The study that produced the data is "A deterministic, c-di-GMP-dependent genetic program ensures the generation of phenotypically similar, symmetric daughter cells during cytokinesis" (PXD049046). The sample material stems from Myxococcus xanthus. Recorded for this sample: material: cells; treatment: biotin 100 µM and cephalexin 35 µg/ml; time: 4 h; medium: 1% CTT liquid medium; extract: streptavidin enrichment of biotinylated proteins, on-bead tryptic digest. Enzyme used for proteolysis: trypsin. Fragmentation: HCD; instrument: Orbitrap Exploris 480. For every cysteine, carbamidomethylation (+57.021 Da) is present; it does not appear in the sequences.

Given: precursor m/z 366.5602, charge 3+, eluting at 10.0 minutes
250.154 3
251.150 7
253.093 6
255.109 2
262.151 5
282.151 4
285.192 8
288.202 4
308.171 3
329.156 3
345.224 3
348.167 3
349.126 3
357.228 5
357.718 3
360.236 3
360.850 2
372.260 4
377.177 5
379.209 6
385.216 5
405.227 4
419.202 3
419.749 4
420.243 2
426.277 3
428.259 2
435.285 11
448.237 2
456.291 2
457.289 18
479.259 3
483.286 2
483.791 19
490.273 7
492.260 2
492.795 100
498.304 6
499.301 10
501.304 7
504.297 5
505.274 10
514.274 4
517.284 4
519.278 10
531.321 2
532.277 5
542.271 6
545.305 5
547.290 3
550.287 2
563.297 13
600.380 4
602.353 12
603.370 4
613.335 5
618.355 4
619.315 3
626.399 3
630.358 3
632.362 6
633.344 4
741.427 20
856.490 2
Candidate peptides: {"IDRIVEKPK": 0.99}
PTMs: none; Precursor error: -1.5 ppm; Share of listed intensity explained: 39%; Neutral mass: 1096.659 Da; Stretches of unproven order: K7-K9
Fragment annotation: 357.228 y6^2, 372.260 y3, 385.216 b3, 426.277 y7-H2O^2, 435.285 y7^2, 483.286 y4-H2O, 483.791 y8-H2O^2, 492.795 y8^2, 498.304 b4, 501.304 y4, 600.380 y5
Likely interfering peptide: AHVAYVPGKR, 3+, precursor 366.55. Ions: 308.171 b3, 360.236 y3, 379.209 b4, 457.289 y4, 542.271 b5